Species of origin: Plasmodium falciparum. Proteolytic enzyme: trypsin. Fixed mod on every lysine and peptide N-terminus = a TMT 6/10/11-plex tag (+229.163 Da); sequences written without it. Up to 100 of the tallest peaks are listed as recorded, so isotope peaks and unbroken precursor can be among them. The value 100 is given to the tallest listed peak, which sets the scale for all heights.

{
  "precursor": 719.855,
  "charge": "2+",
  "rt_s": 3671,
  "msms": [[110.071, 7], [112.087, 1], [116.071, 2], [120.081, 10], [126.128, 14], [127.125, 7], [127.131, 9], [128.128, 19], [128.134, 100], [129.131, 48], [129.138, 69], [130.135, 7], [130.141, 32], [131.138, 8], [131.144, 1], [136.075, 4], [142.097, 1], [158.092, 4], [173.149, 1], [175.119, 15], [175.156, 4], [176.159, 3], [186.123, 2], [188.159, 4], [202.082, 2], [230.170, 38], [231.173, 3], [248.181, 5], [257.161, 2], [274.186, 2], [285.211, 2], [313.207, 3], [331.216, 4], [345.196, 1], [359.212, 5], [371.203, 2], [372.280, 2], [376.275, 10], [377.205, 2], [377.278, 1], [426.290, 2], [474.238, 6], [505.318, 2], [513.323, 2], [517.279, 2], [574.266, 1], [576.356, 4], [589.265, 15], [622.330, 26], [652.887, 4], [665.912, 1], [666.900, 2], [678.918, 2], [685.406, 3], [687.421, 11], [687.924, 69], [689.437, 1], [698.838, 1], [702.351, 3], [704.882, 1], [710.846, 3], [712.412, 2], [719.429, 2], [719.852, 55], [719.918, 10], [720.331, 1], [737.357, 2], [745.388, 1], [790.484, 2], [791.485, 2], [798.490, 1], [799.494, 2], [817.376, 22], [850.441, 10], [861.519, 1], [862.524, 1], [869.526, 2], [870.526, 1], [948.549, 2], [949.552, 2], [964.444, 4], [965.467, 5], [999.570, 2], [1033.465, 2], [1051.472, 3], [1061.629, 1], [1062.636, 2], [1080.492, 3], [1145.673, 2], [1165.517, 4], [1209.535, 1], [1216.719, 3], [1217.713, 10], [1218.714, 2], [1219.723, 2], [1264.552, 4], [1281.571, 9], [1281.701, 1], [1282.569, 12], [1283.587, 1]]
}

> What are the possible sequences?
EDDLDFSNVR (near certain, 99%)

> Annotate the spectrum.
112.087 [Imm-R-NH3], 120.081 [Imm-F], 126.128 [tag reporter], 127.125 [tag reporter], 127.131 [tag reporter], 128.128 [tag reporter], 128.134 [tag reporter], 129.131 [tag reporter], 129.138 [tag reporter], 130.135 [tag reporter], 130.141 [tag reporter], 131.138 [tag reporter], 131.144 [tag reporter], 158.092 [y1-NH3+], 175.119 [y1+], 230.170 [whole tag], 231.173 [whole tag M+1], 257.161 [y2-NH3+], 274.186 [y2+], 331.216 [a1+], 359.212 [b1+], 371.203 [y3-NH3+], 474.238 [b2+], 589.265 [b3+], 622.330 [y5+], 702.351 [b4+], 710.846 [precursor-H2O++], 719.852 [precursor++], 737.357 [y6+], 817.376 [b5+], 850.441 [y7+], 964.444 [b6+], 965.467 [y8+], 1033.465 [b7-H2O+], 1051.472 [b7+], 1080.492 [y9+], 1165.517 [b8+]